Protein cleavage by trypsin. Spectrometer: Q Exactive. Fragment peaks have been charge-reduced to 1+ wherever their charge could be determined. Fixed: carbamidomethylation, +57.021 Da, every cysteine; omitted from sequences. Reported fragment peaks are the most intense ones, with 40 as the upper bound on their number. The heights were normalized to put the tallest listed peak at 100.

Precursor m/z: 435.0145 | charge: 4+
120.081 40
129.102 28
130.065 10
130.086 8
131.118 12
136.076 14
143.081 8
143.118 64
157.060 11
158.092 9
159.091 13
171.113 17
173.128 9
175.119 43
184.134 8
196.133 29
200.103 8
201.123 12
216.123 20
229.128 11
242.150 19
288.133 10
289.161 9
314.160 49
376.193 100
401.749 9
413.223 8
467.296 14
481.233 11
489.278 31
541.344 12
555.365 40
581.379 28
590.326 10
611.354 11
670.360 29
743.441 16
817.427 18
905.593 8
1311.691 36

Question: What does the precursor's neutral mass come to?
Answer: 1736.029 Da, from (m/z − 1.00728) × 4.

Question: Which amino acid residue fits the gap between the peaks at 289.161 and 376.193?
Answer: The interval measures 87.032 and matches serine (S), residue mass 87.032.

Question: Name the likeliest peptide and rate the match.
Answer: LQLKHLSLLTTLSNR (confidence 0.99)

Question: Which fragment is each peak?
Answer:
158.092	y1-NH3
175.119	y1
242.150	b2
289.161	y2
376.193	y3
401.749	b7-H2O^2+
467.296	b8^2+
489.278	y4
590.326	y5

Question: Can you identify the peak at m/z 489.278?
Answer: The signal at m/z 489.278 corresponds to y4, namely the last 4 residues (LSNR), charge 1+.

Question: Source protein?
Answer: Vitamin D-binding protein (GC, P02774), residues 204 to 218.

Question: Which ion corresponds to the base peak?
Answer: The ion observed at m/z 376.193 is y3. It represents the last 3 residues (SNR), charge 1+.

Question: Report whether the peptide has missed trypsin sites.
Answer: The count is 1, after K4.